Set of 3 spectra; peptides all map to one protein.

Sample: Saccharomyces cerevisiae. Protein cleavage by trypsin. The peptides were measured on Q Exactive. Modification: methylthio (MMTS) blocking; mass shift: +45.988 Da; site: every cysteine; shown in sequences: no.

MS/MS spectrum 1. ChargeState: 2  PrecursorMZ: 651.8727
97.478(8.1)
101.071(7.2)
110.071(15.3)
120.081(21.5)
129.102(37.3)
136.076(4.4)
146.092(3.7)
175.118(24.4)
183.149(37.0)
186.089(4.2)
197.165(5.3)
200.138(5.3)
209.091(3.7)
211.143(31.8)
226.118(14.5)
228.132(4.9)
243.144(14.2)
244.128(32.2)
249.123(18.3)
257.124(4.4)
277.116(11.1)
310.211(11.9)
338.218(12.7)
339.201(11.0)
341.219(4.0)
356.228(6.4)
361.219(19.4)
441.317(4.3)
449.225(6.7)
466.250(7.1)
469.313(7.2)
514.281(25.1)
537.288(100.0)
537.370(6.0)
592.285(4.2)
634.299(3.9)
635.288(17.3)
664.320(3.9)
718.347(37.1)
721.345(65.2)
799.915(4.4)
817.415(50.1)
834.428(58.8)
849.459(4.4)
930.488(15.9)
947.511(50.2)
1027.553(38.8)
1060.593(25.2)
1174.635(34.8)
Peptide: KNILLGSTDSVR
Posterior probability: 99%
Other candidates: none
Marked peaks:
m/z 175.118: y1+
m/z 200.138: int. NI-CO
m/z 226.118: b2-NH3+
m/z 228.132: int. NI
m/z 243.144: b2+
m/z 338.218: b3-H2O+
m/z 339.201: b3-NH3+
m/z 341.219: int. NIL
m/z 356.228: b3+
m/z 361.219: y3+
m/z 441.317: a4+
m/z 469.313: b4+
m/z 664.320: y6+
m/z 721.345: y7+
m/z 834.428: y8+
m/z 930.488: y9-NH3+
m/z 947.511: y9+
m/z 1060.593: y10+
m/z 1174.635: y11+

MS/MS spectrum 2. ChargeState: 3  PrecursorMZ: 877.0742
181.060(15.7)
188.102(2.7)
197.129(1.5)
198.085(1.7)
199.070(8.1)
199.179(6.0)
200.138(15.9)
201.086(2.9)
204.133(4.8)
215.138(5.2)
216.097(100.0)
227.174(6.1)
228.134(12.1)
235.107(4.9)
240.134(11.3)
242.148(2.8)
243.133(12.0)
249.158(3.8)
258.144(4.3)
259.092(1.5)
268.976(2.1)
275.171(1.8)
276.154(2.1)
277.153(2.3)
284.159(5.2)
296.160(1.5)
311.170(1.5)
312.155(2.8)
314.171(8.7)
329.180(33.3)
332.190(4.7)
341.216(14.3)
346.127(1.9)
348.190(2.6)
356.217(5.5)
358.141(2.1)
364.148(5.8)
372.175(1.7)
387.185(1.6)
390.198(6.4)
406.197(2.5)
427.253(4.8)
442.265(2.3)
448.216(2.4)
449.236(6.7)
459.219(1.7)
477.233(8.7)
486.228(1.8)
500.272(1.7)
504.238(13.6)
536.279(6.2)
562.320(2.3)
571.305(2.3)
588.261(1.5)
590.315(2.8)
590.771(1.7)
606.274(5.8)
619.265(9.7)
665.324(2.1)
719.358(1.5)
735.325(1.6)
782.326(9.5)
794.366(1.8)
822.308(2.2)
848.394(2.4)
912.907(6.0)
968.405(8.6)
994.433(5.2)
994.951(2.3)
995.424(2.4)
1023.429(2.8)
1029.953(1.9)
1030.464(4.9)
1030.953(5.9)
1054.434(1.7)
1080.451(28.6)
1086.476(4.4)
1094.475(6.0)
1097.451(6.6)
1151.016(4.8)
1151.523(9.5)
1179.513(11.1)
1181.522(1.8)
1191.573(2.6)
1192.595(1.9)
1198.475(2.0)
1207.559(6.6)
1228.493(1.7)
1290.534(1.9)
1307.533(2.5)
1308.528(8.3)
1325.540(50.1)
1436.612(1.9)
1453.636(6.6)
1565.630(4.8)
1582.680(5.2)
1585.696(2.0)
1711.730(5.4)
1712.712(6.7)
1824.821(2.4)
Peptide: SQILEAYLEEKPMEWYDNNEK
Posterior probability: 99%
Other candidates: none
Marked peaks:
m/z 188.102: a2+
m/z 198.085: b2-H2O+
m/z 199.070: b2-NH3+
m/z 199.179: int. IL-CO
m/z 201.086: int. EA
m/z 215.138: int. LE-CO
m/z 216.097: b2+
m/z 227.174: int. IL
m/z 235.107: int. AY
m/z 242.148: int. QI
m/z 243.133: int. LE
m/z 249.158: int. YL-CO
m/z 258.144: y2-H2O+
m/z 259.092: int. EE
m/z 276.154: y2+
m/z 277.153: int. YL
m/z 296.160: int. LEA-H2O
m/z 311.170: b3-H2O+
m/z 312.155: b3-NH3+
m/z 314.171: int. LEA
m/z 329.180: b3+
m/z 348.190: int. AYL
m/z 356.217: int. ILE
m/z 358.141: int. PME
m/z 364.148: int. EAY
m/z 372.175: int. LEE
m/z 387.185: int. EEK
m/z 390.198: y3+
m/z 406.197: int. YLE
m/z 427.253: int. ILEA
m/z 442.265: b4+
m/z 477.233: int. LEAY
m/z 486.228: y4-H2O+
m/z 500.272: int. LEEK
m/z 504.238: y4+
m/z 571.305: b5+
m/z 619.265: y5+
m/z 782.326: y6+
m/z 822.308: int. PMEWYD
m/z 912.907: y14++
m/z 968.405: y7+
m/z 994.433: y15++
m/z 1029.953: y16++
m/z 1094.475: y17++
m/z 1097.451: y8+
m/z 1151.016: y18++
m/z 1151.523: y18++ iso1
m/z 1207.559: y19++
m/z 1228.493: y9+
m/z 1307.533: y10-H2O+
m/z 1325.540: y10+
m/z 1436.612: y11-NH3+
m/z 1453.636: y11+
m/z 1582.680: y12+
m/z 1711.730: y13+

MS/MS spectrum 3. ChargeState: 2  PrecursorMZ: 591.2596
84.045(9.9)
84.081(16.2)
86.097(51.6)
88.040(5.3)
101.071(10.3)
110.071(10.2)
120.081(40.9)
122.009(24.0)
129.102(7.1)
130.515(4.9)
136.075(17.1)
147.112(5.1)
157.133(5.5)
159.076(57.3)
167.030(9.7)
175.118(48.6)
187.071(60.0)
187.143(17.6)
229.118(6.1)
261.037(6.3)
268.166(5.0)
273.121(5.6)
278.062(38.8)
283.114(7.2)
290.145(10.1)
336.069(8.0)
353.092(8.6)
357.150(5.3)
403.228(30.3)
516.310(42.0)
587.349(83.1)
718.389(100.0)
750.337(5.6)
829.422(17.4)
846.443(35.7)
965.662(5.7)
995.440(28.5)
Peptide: DACQMALLDR
Posterior probability: 99%
Other candidates: none
Marked peaks:
m/z 84.045: Imm-Q-NH3
m/z 86.097: Imm-L/I
m/z 88.040: a1+
m/z 101.071: Imm-Q
m/z 159.076: a2+
m/z 175.118: y1+
m/z 187.071: b2+
m/z 229.118: int. LD
m/z 273.121: y2-NH3+
m/z 278.062: int. CQ
m/z 290.145: y2+
m/z 336.069: b3+
m/z 403.228: y3+
m/z 516.310: y4+
m/z 587.349: y5+
m/z 718.389: y6+
m/z 829.422: y7-NH3+
m/z 846.443: y7+
m/z 995.440: y8+

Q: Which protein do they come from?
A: Alpha-factor-transporting ATPase (STE6, P12866).

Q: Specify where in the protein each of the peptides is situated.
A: SQILEAYLEEKPMEWYDNNEK (109-129), KNILLGSTDSVR (451-462), DACQMALLDR (477-486).

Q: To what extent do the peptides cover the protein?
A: 43 of 1290 residues (3%).